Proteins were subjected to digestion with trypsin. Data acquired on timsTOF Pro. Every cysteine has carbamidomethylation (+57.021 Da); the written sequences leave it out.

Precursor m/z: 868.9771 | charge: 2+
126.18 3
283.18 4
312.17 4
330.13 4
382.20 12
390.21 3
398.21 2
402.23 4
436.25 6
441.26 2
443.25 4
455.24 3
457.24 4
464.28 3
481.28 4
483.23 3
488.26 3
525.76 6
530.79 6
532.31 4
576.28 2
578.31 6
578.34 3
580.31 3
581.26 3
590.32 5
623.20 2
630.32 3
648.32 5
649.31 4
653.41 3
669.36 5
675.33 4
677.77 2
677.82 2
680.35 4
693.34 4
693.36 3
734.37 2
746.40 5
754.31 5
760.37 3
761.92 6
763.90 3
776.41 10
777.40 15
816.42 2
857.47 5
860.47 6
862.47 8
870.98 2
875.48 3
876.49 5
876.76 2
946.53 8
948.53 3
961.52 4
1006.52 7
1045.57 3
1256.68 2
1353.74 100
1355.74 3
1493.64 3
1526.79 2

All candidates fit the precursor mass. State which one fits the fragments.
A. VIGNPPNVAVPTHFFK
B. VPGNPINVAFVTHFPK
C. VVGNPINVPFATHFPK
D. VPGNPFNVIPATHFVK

Result: A, VIGNPPNVAVPTHFFK. Matched fragment ions of the b and y series: 12 for A, 6 for B, 0 for C and 1 for D.

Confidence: 0.99
Peak assignments:
1353.74,y12
776.41,y6
862.47,b9
946.53,y8
578.31,y4
860.47,p-NH3^2
857.47,y7-H2O
481.28,b5
675.33,b7-NH3
578.34,b6
1045.57,y9
580.31,y10^2
875.48,y7
1256.68,y11
441.26,y3